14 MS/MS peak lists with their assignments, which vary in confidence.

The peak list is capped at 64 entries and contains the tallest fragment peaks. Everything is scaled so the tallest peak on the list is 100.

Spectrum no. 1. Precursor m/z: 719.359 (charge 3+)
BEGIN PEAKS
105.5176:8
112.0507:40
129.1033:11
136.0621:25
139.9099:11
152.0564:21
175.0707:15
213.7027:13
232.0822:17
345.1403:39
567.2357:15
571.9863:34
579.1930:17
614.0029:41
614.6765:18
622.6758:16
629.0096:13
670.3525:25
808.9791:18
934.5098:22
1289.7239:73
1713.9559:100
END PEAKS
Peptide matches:
- SSST(+79.97)PDLVGAVKPS(+79.97)PLISLK (confidence 0.20)
- SSST(+79.97)PDLVGAVKPSPLIS(+79.97)LK (confidence 0.15)
- SSS(+79.97)TPDLVGAVKPS(+79.97)PLISLK (confidence 0.10)
- SSS(+79.97)TPDLVGAVKPSPLIS(+79.97)LK (confidence 0.10)
Too few site-determining ions to place the modification firmly.
Peaks accounted for (first sequence): 934.5098 is y8, 1289.7239 is y12, 1713.9559 is y16, 175.0707 is b2, 129.1033 is y1-H2O, 345.1403 is b4-H3PO4

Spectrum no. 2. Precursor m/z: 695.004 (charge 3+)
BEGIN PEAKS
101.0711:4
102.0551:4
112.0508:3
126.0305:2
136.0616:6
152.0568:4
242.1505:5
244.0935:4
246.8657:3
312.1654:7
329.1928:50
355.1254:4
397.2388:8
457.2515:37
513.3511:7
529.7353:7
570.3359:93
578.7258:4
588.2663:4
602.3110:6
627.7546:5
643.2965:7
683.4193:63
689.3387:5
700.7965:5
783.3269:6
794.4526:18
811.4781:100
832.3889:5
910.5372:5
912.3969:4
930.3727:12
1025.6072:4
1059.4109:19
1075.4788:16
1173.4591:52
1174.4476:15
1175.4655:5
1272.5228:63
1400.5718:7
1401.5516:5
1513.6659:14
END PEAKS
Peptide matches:
- TRQS(+79.97)FTEENVQLIQPGR (confidence 0.70)
- T(+79.97)RQSFTEENVQLIQPGR (confidence 0.25)
- TRQSFT(+79.97)EENVQLIQPGR (confidence 0.05)
Too few site-determining ions to place the modification firmly.
Source protein: Phospholipid scramblase (A0A913XQE6) | Location: 90-106
Peaks accounted for (first sequence): 329.1928 is y3, 457.2515 is y4, 570.3359 is y5, 683.4193 is y6, 811.4781 is y7, 910.5372 is y8, 930.3727 is b7, 1059.4109 is b8, 1173.4591 is b9, 1272.5228 is b10, 1400.5718 is b11, 700.7965 is b11++, 1513.6659 is b12, 312.1654 is y3-NH3, 794.4526 is y7-NH3, 832.3889 is b7-H3PO4, 1075.4788 is b9-H3PO4, 627.7546 is b10-H2O++, 242.1505 is int. QL, 244.0935 is int. EN, 101.0711 is imm(Q), 102.0551 is imm(E)

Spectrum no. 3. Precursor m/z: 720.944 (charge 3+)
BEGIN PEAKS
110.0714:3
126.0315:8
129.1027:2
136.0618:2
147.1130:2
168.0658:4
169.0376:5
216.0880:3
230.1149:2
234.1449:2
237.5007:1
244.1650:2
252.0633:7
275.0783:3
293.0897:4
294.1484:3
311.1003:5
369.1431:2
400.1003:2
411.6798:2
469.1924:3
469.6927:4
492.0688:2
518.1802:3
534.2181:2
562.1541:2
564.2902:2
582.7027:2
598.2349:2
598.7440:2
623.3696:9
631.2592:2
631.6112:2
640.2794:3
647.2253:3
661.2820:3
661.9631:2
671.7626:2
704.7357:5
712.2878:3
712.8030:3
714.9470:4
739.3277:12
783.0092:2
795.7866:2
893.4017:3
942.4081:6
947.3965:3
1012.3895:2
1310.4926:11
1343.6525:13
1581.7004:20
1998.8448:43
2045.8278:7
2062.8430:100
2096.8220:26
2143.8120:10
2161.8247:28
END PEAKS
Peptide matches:
- HGSRGEES(+79.97)DEEDLSMQM(+15.99)K (confidence 0.85)
Theoretical neutral mass: 2159.8137 Da | Bonds covered: 8 of 17 | Source protein: AP-3 complex subunit delta (A0A913YB01) | Location: 668-685 | Residues the ladder does not order: G2-D9, S14-Q16
Peaks accounted for: 147.1130 is y1, 294.1484 is y2, 640.2794 is y5, 1012.3895 is y17++, 518.1802 is b9++, 582.7027 is b10++, 647.2253 is b11++, 704.7357 is b12++, 129.1027 is y1-H2O, 411.6798 is b8-H3PO4++, 469.1924 is b9-H3PO4++, 598.2349 is b11-H3PO4++, 1310.4926 is b12-H3PO4, 712.2878 is b13-H3PO4++, 795.7866 is b14-H2O++, 714.9470 is p-H2O+++, 110.0714 is imm(H), 469.6927 is b9-H3PO4++ isotope

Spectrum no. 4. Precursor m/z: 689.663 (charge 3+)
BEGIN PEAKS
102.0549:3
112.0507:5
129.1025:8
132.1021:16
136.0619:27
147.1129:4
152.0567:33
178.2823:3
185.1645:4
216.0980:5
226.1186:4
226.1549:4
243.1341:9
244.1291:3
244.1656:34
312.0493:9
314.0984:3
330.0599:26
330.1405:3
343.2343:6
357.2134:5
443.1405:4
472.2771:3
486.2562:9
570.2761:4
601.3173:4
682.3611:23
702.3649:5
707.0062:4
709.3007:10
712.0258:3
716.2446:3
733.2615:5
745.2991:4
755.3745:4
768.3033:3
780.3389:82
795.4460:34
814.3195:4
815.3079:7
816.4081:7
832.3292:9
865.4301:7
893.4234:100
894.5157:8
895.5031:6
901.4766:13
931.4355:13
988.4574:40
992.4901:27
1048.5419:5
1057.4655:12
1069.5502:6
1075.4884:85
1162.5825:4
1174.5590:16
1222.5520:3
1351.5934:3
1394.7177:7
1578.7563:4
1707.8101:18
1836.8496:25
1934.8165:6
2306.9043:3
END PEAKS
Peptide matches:
- NRLS(+79.97)SAALVSGDNTEEVPK (confidence 0.55)
- NRLSS(+79.97)AALVSGDNTEEVPK (confidence 0.45)
Too few site-determining ions to place the modification firmly.
Peaks accounted for (first sequence): 147.1129 is y1, 244.1656 is y2, 343.2343 is y3, 472.2771 is y4, 601.3173 is y5, 702.3649 is y6, 816.4081 is y7, 931.4355 is y8, 988.4574 is y9, 1075.4884 is y10, 1174.5590 is y11, 709.3007 is b6, 780.3389 is b7, 893.4234 is b8, 992.4901 is b9, 129.1025 is y1-H2O, 226.1549 is y2-H2O, 682.3611 is b7-H3PO4, 795.4460 is b8-H3PO4, 894.5157 is b9-H3PO4, 865.4301 is a8, 216.0980 is int. NT, 226.1186 is int. VSG-H2O, 244.1291 is int. VSG, 357.2134 is int. LVSG, 102.0549 is imm(E)

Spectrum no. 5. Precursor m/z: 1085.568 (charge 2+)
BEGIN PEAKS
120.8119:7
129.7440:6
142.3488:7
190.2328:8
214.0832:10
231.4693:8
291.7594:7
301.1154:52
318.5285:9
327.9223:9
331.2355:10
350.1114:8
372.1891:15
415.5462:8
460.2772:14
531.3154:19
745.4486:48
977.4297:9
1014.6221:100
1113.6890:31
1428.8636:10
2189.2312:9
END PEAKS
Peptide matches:
- DAGGVNNDGSGLVGLVTIAEALK (confidence 0.90)
Theoretical neutral mass: 2169.1277 Da | Bonds covered: 7 of 22 | Source protein: EGF-like domain-containing protein (A0A913XJQ7) | Location: 115-137 | Residues the ladder does not order: D1-G4, V5-L12, G14-V16, T17-I18, A21-K23
Peaks accounted for: 331.2355 is y3, 460.2772 is y4, 531.3154 is y5, 745.4486 is y7, 1014.6221 is y10, 1113.6890 is y11, 301.1154 is b4

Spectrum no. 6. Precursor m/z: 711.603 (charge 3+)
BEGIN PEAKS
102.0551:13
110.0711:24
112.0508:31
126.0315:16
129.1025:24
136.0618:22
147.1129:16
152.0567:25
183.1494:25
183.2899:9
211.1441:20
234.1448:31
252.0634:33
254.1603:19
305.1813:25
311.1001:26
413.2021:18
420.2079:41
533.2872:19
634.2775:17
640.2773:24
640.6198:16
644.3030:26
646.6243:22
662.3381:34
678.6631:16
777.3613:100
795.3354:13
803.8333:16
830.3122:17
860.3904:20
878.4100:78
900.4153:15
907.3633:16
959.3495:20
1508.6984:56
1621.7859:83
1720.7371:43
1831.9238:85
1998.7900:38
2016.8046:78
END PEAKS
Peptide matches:
- HPVT(+79.97)EGEES(+79.97)ETDEIDASK (confidence 0.98)
Theoretical neutral mass: 2131.7872 Da | Bonds covered: 10 of 17 | Source protein: non-specific serine/threonine protein kinase (A0A913YCT5) | Location: 14539-14556 | Residues the ladder does not order: H1-E7, S9-E10
Peaks accounted for: 147.1129 is y1, 234.1448 is y2, 305.1813 is y3, 420.2079 is y4, 533.2872 is y5, 662.3381 is y6, 777.3613 is y7, 878.4100 is y8, 830.3122 is b7, 959.3495 is b8, 129.1025 is y1-H2O, 860.3904 is y8-H2O, 102.0551 is imm(E), 110.0711 is imm(H)

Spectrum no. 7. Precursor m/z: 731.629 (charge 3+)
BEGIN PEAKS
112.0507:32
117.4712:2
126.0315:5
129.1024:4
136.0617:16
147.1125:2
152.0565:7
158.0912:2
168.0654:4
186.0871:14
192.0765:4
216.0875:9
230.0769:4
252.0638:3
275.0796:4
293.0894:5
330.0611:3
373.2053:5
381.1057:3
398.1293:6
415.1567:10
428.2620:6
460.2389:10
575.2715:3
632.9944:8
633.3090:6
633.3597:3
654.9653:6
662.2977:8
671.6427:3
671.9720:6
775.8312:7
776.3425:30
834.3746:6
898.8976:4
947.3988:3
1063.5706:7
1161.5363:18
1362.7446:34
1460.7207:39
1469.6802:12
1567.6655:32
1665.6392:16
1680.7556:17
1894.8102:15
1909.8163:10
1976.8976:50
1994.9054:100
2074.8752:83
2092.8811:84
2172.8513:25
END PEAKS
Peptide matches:
- ANNDIGKS(+79.97)QES(+79.97)INSDSPEK (confidence 0.99)
Theoretical neutral mass: 2191.8672 Da | Bonds covered: 9 of 18 | Source protein: Kinectin-like (A0A913YVC4) | Location: 986-1004 | Residues the ladder does not order: A1-N2, N3-D4, G6-I12, P17-E18
Peaks accounted for: 147.1125 is y1, 373.2053 is y3, 460.2389 is y4, 575.2715 is y5, 662.2977 is y6, 776.3425 is y7, 1665.6392 is y14, 186.0871 is b2, 415.1567 is b4, 129.1024 is y1-H2O, 1567.6655 is y14-H3PO4, 1680.7556 is y15-H3PO4, 1909.8163 is y17-H3PO4, 398.1293 is b4-NH3, 158.0912 is a2

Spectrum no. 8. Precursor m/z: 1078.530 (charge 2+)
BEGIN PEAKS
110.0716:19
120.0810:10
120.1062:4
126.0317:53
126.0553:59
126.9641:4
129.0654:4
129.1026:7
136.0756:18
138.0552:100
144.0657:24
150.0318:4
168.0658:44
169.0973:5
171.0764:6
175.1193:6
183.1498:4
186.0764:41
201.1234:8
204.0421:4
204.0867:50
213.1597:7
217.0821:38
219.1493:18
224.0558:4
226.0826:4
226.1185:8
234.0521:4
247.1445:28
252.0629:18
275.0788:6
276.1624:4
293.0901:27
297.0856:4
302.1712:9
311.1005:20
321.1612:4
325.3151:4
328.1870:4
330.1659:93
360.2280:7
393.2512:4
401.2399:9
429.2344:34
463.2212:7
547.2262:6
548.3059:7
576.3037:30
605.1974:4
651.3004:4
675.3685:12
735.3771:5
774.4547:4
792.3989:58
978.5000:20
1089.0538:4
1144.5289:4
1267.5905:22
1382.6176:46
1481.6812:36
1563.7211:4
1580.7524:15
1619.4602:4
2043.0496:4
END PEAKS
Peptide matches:
- TDLVFVVDSSDSVGNNNFVK (confidence 0.99)
Theoretical neutral mass: 2155.0433 Da | Bonds covered: 11 of 19 | Source protein: VWFA domain-containing protein (A0A913YGR8) | Location: 2003-2022 | Residues the ladder does not order: T1-D2, S9-D11, S12-V13, F18-K20
Peaks accounted for: 393.2512 is y3, 735.3771 is y6, 792.3989 is y7, 978.5000 is y9, 1267.5905 is y12, 1382.6176 is y13, 1481.6812 is y14, 1580.7524 is y15, 217.0821 is b2, 330.1659 is b3, 429.2344 is b4, 576.3037 is b5, 675.3685 is b6, 129.1026 is y1-H2O, 1563.7211 is y15-NH3, 302.1712 is a3, 401.2399 is a4, 548.3059 is a5, 328.1870 is int. DLV, 360.2280 is int. LVF, 120.0810 is imm(F)

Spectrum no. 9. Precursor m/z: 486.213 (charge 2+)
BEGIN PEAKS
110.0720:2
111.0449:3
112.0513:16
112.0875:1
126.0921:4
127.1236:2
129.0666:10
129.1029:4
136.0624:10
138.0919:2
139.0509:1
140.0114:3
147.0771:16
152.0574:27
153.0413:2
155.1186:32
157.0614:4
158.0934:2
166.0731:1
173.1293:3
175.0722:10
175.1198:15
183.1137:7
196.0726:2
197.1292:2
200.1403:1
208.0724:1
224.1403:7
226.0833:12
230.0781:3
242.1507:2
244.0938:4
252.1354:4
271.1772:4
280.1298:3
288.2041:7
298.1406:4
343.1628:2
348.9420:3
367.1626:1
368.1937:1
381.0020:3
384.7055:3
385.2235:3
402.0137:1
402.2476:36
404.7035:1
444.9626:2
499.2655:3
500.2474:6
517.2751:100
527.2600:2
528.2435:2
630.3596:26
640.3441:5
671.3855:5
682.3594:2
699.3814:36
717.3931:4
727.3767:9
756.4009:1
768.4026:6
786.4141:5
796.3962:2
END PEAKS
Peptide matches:
- SSS(+79.97)IDNLR (confidence 0.85)
- SS(+79.97)SIDNLR (confidence 0.10)
Too few site-determining ions to place the modification firmly.
Theoretical neutral mass: 970.4121 Da | Bonds covered: 6 of 7 | Source protein: protein-tyrosine-phosphatase (A0A913YQ92) | Location: 1615-1622 | Residues the ladder does not order: none
Peaks accounted for (first sequence): 175.1198 is y1, 288.2041 is y2, 402.2476 is y3, 517.2751 is y4, 630.3596 is y5, 175.0722 is b2, 158.0934 is y1-NH3, 271.1772 is y2-NH3, 385.2235 is y3-NH3, 499.2655 is y4-H2O, 500.2474 is y4-NH3, 699.3814 is y6-H3PO4, 786.4141 is y7-H3PO4, 157.0614 is b2-H2O, 244.0938 is b3-H3PO4, 147.0771 is a2, 230.0781 is int. DN, 343.1628 is int. IDN, 112.0875 is imm(R-NH3)

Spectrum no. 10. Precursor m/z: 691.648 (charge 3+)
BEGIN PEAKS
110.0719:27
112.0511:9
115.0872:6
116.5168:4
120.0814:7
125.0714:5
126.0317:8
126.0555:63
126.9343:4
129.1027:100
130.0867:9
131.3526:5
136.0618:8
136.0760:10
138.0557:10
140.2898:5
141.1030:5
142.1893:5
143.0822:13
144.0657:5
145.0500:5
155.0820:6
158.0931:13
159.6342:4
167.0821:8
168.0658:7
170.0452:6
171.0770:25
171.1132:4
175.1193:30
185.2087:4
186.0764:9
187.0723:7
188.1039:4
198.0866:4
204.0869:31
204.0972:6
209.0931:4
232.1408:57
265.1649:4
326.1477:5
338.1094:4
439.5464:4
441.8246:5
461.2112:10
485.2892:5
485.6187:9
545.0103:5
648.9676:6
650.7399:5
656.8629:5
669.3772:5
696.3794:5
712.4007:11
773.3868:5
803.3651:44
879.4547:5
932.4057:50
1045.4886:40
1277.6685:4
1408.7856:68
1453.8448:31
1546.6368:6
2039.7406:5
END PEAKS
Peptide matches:
- KENY(+79.97)SPTKLELNDNDGR (confidence 0.55)
- KENYS(+79.97)PTKLELNDNDGR (confidence 0.30)
- KENYSPT(+79.97)KLELNDNDGR (confidence 0.05)
Too few site-determining ions to place the modification firmly.
Peaks accounted for (first sequence): 175.1193 is y1, 232.1408 is y2, 461.2112 is y4, 803.3651 is y7, 932.4057 is y8, 1045.4886 is y9, 158.0931 is y1-NH3, 136.0760 is imm(Y)

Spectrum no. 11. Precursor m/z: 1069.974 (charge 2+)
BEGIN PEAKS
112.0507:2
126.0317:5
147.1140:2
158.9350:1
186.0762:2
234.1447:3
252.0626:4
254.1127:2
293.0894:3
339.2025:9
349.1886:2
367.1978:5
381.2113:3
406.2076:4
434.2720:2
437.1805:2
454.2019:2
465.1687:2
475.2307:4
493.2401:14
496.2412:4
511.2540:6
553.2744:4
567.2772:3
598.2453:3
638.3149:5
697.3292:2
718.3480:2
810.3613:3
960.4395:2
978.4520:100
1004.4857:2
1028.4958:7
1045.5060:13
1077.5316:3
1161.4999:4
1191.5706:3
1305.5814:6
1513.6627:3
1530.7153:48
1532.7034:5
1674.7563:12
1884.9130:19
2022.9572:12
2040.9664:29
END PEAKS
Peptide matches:
- SS(+79.97)PIGSPQNNVPAGDAADFSK (confidence 0.60)
- S(+79.97)SPIGSPQNNVPAGDAADFSK (confidence 0.35)
Too few site-determining ions to place the modification firmly.
Source protein: Serine/threonine-protein phosphatase 1 regulatory subunit 10 (A0A913Y522) | Location: 319-339
Peaks accounted for (first sequence): 147.1140 is y1, 234.1447 is y2, 381.2113 is y3, 496.2412 is y4, 567.2772 is y5, 638.3149 is y6, 810.3613 is y8, 978.4520 is y10, 1077.5316 is y11, 1191.5706 is y12, 1305.5814 is y13, 1530.7153 is y15, 1674.7563 is y17, 1884.9130 is y19, 465.1687 is b4, 1161.4999 is b11, 960.4395 is y10-H2O, 1513.6627 is y15-NH3, 254.1127 is b3-H3PO4, 367.1978 is b4-H3PO4, 511.2540 is b6-H3PO4, 437.1805 is a4, 454.2019 is int. PQNN, 553.2744 is int. PQNNV

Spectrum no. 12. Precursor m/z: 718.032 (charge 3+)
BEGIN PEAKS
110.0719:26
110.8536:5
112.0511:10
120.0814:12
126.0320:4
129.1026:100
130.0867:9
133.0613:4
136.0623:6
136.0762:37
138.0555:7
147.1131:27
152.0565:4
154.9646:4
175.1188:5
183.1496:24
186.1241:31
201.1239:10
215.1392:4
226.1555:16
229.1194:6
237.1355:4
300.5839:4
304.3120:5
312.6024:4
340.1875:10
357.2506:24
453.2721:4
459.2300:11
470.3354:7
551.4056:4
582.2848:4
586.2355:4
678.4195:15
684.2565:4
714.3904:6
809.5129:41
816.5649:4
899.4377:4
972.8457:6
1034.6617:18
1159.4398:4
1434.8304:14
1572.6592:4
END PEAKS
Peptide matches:
- GKSWSNNYT(+79.97)PKPIELPIK (confidence 0.60)
- GKSWSNNY(+79.97)TPKPIELPIK (confidence 0.15)
- GKSWS(+79.97)NNYTPKPIELPIK (confidence 0.10)
Too few site-determining ions to place the modification firmly.
Source protein: LIM zinc-binding domain-containing protein (A0A913WS59) | Location: 548-565
Peaks accounted for (first sequence): 147.1131 is y1, 357.2506 is y3, 470.3354 is y4, 809.5129 is y7, 1034.6617 is y9, 186.1241 is b2, 129.1026 is y1-H2O, 130.0867 is y1-NH3, 340.1875 is int. PIE, 453.2721 is int. PIEL, 678.4195 is int. PKPIEL, 136.0762 is imm(Y)

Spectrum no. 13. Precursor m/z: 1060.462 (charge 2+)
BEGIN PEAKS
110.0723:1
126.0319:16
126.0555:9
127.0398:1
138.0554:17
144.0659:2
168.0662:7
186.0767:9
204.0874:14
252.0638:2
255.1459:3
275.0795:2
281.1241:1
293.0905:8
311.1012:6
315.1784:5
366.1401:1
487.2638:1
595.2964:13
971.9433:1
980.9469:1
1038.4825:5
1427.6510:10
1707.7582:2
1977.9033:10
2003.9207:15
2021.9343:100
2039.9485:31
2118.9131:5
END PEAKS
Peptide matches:
- GTRPNS(+79.97)PYEYGTTENTPR (confidence 0.60)
Peaks accounted for: 487.2638 is y4, 1038.4825 is y9, 1427.6510 is y12, 315.1784 is b3, 255.1459 is y2-NH3, 1707.7582 is y15-H3PO4, 595.2964 is b6-H3PO4

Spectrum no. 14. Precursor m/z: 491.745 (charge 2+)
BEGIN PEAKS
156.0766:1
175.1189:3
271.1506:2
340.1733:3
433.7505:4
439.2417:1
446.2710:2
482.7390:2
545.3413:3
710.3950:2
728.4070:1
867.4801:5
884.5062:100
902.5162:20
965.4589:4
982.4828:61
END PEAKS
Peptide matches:
- RNS(+79.97)VSLAR (confidence 0.90)
Theoretical neutral mass: 981.4757 Da | Bonds covered: 4 of 7 | Source protein: SH2 domain-containing protein (A0A913WW29) | Location: 405-412 | Residues the ladder does not order: R1-N2, S5-A7
Peaks accounted for: 175.1189 is y1, 446.2710 is y4, 545.3413 is y5, 271.1506 is b2, 728.4070 is y7-H3PO4, 340.1733 is b3-H3PO4, 439.2417 is b4-H3PO4, 710.3950 is b7-H3PO4, 482.7390 is p-H2O++, 982.4828 is p

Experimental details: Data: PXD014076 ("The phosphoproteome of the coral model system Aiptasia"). Origin (species): Exaiptasia diaphana. Urea lysis, FASP trypsin/Lys-C digestion, high pH reversed-phase fractionation, TiO2 phosphopeptide enrichment, nanoLC on C18 with Q Exactive HF (DDA) or Orbitrap Fusion Lumos (DIA). The peptides result from digestion with trypsin. The peak lists were processed by MaxQuant, which moves fragments of known charge to their 1+ m/z.